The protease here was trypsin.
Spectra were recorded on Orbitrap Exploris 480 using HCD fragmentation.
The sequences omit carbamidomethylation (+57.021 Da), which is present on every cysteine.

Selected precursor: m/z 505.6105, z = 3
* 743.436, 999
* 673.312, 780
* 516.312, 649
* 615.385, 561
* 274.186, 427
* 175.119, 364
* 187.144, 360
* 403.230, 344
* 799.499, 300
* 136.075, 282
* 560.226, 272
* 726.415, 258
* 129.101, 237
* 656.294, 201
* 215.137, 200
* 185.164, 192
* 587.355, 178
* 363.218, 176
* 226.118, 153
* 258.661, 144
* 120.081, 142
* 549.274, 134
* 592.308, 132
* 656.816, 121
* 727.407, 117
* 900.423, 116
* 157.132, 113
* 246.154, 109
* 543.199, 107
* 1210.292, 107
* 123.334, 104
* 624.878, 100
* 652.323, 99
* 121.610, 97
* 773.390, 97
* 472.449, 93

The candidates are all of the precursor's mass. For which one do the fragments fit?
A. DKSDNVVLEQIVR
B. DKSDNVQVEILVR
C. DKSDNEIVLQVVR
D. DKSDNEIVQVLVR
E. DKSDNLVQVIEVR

Pick E, DKSDNLVQVIEVR.

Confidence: almost certain
Ions assigned: 743.436 is y6, 673.312 is b6, 516.312 is y4, 615.385 is y5, 274.186 is y2, 175.119 is y1, 403.230 is y3, 560.226 is b5, 726.415 is y6-NH3, 656.294 is b6-NH3, 363.218 is y6-H2O++, 226.118 is b2-H2O, 258.661 is y4++, 543.199 is b5-NH3